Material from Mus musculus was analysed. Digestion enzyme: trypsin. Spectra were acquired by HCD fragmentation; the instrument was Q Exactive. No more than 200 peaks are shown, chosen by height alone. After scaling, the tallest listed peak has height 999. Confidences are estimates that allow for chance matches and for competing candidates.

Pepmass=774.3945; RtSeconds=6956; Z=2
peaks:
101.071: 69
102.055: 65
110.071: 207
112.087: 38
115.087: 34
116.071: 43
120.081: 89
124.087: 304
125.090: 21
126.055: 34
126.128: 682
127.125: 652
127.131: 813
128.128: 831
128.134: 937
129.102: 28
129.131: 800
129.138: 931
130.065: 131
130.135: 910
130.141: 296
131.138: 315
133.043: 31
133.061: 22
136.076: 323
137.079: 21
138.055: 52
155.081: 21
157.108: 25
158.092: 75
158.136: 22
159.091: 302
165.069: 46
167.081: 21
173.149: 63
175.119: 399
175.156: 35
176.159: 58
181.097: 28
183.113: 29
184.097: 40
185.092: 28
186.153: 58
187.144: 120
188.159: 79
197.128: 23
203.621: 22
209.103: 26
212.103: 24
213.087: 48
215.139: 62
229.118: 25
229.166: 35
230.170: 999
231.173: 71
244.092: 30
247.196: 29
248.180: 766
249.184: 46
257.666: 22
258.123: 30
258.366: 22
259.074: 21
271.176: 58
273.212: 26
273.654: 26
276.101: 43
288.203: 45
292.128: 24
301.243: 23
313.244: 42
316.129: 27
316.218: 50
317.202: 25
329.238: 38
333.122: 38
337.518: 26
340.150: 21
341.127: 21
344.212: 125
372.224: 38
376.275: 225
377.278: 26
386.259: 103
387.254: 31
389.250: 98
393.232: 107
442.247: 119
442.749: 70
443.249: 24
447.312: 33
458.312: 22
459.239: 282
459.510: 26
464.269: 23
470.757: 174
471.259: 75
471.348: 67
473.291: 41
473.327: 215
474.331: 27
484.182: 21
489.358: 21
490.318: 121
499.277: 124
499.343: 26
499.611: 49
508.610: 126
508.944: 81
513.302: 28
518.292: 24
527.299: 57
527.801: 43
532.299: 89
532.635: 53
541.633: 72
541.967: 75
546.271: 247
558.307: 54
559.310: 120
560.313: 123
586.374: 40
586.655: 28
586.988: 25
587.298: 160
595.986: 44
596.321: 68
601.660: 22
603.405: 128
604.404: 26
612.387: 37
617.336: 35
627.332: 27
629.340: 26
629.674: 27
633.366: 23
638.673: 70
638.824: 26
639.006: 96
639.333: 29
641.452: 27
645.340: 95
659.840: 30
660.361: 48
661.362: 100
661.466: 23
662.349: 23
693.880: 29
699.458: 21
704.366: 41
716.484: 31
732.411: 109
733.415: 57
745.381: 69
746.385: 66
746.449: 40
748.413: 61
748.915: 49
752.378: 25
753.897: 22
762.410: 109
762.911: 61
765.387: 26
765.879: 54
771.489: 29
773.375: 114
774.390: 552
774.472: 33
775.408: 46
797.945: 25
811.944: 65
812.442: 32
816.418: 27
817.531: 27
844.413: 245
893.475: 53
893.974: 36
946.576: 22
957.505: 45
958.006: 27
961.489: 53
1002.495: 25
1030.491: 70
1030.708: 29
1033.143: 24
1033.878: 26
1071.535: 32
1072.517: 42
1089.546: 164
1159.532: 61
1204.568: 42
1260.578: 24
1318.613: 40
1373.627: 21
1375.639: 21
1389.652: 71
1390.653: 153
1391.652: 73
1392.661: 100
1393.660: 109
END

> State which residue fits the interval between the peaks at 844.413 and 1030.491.
The peaks are 186.078 apart, matching tryptophan (W) with residue mass 186.079.

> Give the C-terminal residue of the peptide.
R, arginine.

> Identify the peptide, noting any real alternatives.
[TMT6plex]-NDQWAWETLR (prob. 99%)

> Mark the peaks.
* 175.119 = y1
* 288.203 = y2
* 389.250 = y3
* 518.292 = y4
* 704.366 = y5
* 961.489 = y7
* 1089.546 = y8
* 1204.568 = y9
* 344.212 = b1
* 459.239 = b2
* 587.298 = b3
* 844.413 = b5
* 1030.491 = b6
* 1159.532 = b7
* 1260.578 = b8
* 157.108 = y1-H2O
* 158.092 = y1-NH3
* 271.176 = y2-NH3
* 372.224 = y3-NH3
* 1071.535 = y8-H2O
* 1072.517 = y8-NH3
* 316.218 = a1
* 816.418 = a5
* 1002.495 = a6
* 765.387 = precursor-H2O^2+
* 765.879 = precursor-NH3^2+
* 774.390 = precursor^2+
* 101.071 = imm(Q)
* 102.055 = imm(E)
* 112.087 = imm(R-NH3)
* 159.091 = imm(W)
* 230.170 = intact tag
* 126.128 = reporter
* 127.125 = reporter
* 127.131 = reporter
* 128.128 = reporter
* 128.134 = reporter
* 129.131 = reporter
* 129.138 = reporter
* 130.135 = reporter
* 130.141 = reporter
* 131.138 = reporter
* 231.173 = intact tag isotope